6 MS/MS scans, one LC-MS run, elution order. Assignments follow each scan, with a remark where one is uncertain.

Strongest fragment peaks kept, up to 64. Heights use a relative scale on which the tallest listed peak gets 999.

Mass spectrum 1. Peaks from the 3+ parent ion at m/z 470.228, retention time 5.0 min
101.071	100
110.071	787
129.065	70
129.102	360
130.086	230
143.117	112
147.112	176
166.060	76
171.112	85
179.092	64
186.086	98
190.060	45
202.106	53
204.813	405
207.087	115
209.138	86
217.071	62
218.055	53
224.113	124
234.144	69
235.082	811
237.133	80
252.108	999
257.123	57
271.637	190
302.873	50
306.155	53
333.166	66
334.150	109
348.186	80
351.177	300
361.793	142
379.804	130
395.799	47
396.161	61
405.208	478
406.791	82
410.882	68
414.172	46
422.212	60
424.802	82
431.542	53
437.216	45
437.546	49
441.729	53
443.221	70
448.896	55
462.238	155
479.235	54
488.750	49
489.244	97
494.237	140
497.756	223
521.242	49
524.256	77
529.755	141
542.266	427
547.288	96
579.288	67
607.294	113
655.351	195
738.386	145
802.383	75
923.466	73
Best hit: NHVAGQM[+15.9949]LHGGGSK (firm)
Ion assignments: 147.112 y1 | 234.144 y2 | 348.186 y4 | 405.208 y5 | 542.266 y6 | 271.637 y6++ | 655.351 y7 | 802.383 y8 | 494.237 y10++ | 529.755 y11++ | 579.288 y12++ | 252.108 b2 | 351.177 b3 | 422.212 b4 | 479.235 b5 | 607.294 b6 | 129.102 y1-H2O | 130.086 y1-NH3 | 524.256 y6-H2O | 738.386 y8-CH4SO | 923.466 y10-CH4SO | 462.238 y10-CH4SO++ | 497.756 y11-CH4SO++ | 521.242 y11-NH3++ | 547.288 y12-CH4SO++ | 235.082 b2-NH3 | 333.166 b3-H2O | 334.150 b3-NH3 | 224.113 a2 | 448.896 precursor-CH4SO+++ | 129.065 internal-AG | 143.117 internal-VA-CO | 171.112 internal-VA | 186.086 internal-GQ | 209.138 internal-HV-CO | 237.133 internal-HV | 257.123 internal-AGQ | 101.071 imm Q | 110.071 imm H

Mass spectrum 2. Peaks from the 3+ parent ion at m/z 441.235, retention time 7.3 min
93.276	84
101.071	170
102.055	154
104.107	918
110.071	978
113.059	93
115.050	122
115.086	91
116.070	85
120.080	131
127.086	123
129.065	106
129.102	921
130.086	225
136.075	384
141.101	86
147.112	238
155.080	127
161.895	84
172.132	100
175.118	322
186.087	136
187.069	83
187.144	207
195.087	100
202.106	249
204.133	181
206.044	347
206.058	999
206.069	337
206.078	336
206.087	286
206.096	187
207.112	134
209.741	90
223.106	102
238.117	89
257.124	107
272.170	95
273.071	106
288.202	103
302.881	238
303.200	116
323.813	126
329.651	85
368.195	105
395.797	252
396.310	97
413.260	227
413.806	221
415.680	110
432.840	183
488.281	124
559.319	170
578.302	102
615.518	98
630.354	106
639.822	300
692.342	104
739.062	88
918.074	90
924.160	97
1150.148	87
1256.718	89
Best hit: no reliable match

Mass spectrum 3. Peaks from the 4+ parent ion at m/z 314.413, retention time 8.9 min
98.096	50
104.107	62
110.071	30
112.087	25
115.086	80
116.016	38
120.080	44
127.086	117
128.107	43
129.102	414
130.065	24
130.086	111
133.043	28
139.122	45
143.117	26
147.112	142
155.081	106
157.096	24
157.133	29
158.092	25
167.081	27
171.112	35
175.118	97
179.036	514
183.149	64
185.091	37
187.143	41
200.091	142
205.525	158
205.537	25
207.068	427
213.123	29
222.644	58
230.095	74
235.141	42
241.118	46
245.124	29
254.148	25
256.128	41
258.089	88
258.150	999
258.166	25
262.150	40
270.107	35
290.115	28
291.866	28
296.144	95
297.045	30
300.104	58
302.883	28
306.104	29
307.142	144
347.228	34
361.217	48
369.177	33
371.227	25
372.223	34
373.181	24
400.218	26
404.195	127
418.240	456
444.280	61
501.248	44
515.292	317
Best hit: GPTIKPC[+57.0215]PPC[+57.0215]K (firm)
Ion assignments: 147.112 y1 | 307.142 y2 | 404.195 y3 | 501.248 y4 | 296.144 y7+++ | 155.081 b2 | 256.128 b3 | 129.102 y1-H2O | 130.086 y1-NH3 | 290.115 y2-NH3 | 127.086 a2 | 133.043 imm C(cam)

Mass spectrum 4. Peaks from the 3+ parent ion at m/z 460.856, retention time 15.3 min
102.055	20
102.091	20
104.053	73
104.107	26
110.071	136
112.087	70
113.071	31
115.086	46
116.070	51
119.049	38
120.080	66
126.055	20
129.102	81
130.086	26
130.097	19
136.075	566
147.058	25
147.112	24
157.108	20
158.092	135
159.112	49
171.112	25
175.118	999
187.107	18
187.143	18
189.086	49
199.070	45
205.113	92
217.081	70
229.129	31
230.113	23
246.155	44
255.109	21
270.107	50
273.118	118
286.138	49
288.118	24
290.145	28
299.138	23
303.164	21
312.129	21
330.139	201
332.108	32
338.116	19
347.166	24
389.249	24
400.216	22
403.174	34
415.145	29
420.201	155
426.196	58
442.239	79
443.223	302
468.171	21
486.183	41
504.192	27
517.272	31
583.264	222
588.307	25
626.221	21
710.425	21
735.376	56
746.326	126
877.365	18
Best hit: SEDTAMYFC[+57.0215]TR (firm)
Ion assignments: 175.118 y1 | 583.264 y4 | 746.326 y5 | 877.365 y6 | 217.081 b2 | 332.108 b3 | 504.192 b5 | 157.108 y1-H2O | 158.092 y1-NH3 | 199.070 b2-H2O | 415.145 b4-H2O | 486.183 b5-H2O | 189.086 a2 | 270.107 internal-DTA-H2O | 288.118 internal-DTA | 102.055 imm E | 104.053 imm M | 112.087 imm R-NH3 | 120.080 imm F | 136.075 imm Y

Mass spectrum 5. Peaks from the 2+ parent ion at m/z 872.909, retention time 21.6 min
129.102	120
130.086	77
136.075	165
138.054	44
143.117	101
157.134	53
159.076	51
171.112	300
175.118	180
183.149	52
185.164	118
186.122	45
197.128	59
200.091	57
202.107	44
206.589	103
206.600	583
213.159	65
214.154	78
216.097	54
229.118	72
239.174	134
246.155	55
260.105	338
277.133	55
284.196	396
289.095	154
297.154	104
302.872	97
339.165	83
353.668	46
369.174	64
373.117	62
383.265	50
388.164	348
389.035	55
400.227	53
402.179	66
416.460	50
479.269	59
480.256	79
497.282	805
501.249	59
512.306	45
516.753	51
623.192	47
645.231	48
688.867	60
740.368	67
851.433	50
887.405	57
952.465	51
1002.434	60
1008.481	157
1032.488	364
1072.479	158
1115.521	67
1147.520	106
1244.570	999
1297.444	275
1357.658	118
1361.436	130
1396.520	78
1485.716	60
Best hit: VC[+57.0215]QLPDC[+57.0215]PPGTTPFR (good)
Ion assignments: 175.118 y1 | 1032.488 y9 | 516.753 y9++ | 1147.520 y10 | 1244.570 y11 | 1357.658 y12 | 1485.716 y13 | 260.105 b2 | 388.164 b3 | 501.249 b4 | 373.117 internal-PDC[+57.0215] | 402.179 internal-C[+57.0215]QL

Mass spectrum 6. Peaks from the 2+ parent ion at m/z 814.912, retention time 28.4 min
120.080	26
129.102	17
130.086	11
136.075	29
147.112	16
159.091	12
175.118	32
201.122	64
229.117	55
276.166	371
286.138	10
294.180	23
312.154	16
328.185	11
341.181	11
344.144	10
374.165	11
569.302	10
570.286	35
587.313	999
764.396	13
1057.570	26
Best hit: DIVEDPDKFYIFK (good)
Ion assignments: 147.112 y1 | 294.180 y2 | 1057.570 y8 | 229.117 b2 | 328.185 b3 | 129.102 y1-H2O | 130.086 y1-NH3 | 201.122 a2 | 120.080 imm F | 136.075 imm Y

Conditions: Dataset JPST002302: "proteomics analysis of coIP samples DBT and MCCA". The material is from Mus musculus. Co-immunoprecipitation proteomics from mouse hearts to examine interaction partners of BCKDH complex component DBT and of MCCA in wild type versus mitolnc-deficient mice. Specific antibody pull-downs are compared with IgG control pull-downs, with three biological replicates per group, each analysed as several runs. Sample conditions: genotype: wild type; treatment: anti-MCCA antibody pull-down. Cleavage enzyme: trypsin. Peptides were fragmented with HCD and the spectra were recorded on Q Exactive.